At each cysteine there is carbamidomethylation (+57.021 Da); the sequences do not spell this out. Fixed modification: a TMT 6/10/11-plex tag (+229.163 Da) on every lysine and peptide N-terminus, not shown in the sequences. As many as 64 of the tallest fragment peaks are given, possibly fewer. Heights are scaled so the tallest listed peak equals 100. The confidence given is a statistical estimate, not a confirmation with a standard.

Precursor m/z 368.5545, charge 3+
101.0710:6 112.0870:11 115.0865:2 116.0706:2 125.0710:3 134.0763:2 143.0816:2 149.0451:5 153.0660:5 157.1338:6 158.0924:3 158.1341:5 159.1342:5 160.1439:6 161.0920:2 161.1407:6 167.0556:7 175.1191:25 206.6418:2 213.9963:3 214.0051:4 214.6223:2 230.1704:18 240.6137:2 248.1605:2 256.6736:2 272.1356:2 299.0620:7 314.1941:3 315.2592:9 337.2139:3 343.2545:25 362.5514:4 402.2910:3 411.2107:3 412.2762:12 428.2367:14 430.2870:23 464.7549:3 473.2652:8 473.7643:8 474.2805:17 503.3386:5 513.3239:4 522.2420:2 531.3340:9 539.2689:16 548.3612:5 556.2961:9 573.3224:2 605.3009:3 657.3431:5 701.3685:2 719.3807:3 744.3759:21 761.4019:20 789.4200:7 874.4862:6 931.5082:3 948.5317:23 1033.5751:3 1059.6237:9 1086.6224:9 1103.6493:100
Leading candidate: ISTQNRR
Posterior probability: 90%
Modifications: only the fixed ones
Formula: C42[13C]4H83N16[15N]O14
Mass error: +0.6 ppm
Bonds covered: 4 of 6
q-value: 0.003
Taxon: Homo sapiens
Measured neutral mass: 1102.642 Da
Assignments: 175.12 -> y1 | 573.32 -> y4 | 761.40 -> y6 | 343.25 -> b1 | 430.29 -> b2 | 531.33 -> b3 | 158.09 -> y1-NH3 | 314.19 -> y2-NH3 | 428.24 -> y3-NH3 | 214.62 -> y3-NH3++ | 556.30 -> y4-NH3 | 657.34 -> y5-NH3 | 744.38 -> y6-NH3 | 412.28 -> b2-H2O | 513.32 -> b3-H2O | 315.26 -> a1 | 402.29 -> a2 | 503.34 -> a3 | 362.55 -> parent-H2O+++ | 1103.65 -> parent | 101.07 -> imm Q | 112.09 -> imm R-NH3 | 230.17 -> whole tag

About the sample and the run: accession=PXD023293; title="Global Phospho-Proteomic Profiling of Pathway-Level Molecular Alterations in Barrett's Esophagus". Origin (species): Homo sapiens. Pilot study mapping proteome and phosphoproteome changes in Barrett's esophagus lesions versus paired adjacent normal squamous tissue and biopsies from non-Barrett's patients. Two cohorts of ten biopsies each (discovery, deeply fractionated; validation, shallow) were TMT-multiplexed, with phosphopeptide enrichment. Sample details: material: esophageal biopsy; multiplexed: Barrett's esophagus, paired adjacent normal and non-Barrett's control biopsies. Protease: trypsin. What were the spectra measured on? Q Exactive HF-X. The software merged each recognised isotope cluster into one peak at charge 1.